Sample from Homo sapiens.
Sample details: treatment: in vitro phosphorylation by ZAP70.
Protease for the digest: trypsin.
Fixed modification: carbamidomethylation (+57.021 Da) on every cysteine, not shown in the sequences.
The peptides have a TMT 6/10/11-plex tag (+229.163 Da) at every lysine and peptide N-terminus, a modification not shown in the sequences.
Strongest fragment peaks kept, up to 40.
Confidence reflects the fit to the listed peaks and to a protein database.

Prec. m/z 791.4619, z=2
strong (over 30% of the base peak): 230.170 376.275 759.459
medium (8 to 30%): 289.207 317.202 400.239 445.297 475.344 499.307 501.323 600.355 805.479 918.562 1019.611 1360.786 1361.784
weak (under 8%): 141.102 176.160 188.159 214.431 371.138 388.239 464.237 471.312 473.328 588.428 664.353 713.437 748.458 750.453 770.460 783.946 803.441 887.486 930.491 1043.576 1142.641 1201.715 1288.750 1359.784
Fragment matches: y1 +K at 376.28 | y2 +V at 475.34 | y3 +L at 588.43 | y4 +C at 748.46 | y5 +G at 805.48 | y6 +L at 918.56 | y7 +T at 1019.61 | b1 +S at 317.20 | b2 +M(ox) at 464.24 | b4 +VT at 664.35 | y9-CH4SO at 1201.72 | b2-CH4SO at 400.24 | b3-CH4SO at 499.31 | b4-CH4SO at 600.36 | b5-CH4SO at 713.44 | b6-CH4SO at 770.46 | b7-CH4SO at 930.49 | b8-CH4SO at 1043.58 | b9-CH4SO at 1142.64 | a1 at 289.21 | precursor-CH4SO++ at 759.46 | tag ion at 230.17
ID: SM(ox)VTLGCLVK [very high]
Mass error: +3.6 ppm
Share of listed intensity explained: 72%
Bonds covered: 9 of 9
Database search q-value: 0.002
Specificity: one end was not made by the enzyme